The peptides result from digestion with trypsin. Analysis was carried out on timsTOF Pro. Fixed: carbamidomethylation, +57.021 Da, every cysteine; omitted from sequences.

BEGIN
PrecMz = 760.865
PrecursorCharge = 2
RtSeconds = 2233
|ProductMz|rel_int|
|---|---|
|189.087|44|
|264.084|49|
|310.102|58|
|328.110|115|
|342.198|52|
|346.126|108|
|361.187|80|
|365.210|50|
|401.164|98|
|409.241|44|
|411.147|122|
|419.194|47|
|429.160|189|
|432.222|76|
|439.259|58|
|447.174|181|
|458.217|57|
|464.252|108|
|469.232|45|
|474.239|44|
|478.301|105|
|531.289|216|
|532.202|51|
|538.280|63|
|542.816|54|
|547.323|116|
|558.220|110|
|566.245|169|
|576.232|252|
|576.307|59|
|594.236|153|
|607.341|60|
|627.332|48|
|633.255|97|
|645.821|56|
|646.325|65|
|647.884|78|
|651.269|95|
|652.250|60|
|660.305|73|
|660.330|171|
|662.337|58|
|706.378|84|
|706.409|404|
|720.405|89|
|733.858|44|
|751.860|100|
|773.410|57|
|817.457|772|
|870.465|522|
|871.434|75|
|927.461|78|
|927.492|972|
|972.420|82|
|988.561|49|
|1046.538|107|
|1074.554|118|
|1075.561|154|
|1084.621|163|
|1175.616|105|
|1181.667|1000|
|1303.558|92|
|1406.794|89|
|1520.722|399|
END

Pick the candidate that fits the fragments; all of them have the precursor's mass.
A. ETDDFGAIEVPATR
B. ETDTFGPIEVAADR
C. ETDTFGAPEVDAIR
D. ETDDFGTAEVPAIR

Option B: ETDTFGPIEVAADR.

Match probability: 99%
Matched peaks: 328.110 b3-H2O | 346.126 b3 | 361.187 y3 | 429.160 b4-H2O | 432.222 y4 | 439.259 PIEV internal | 447.174 b4 | 464.252 y9^2 | 531.289 y5 | 566.245 a5 | 576.232 b5-H2O | 594.236 b5 | 633.255 b6-H2O | 645.821 y12^2 | 646.325 y12^2 isotope | 651.269 b6 | 660.330 y6 | 751.860 prec-H2O^2 | 773.410 y7 | 870.465 y8 | 927.492 y9 | 972.420 b9-H2O | 1074.554 y10 | 1075.561 y10 isotope | 1175.616 y11 | 1520.722 prec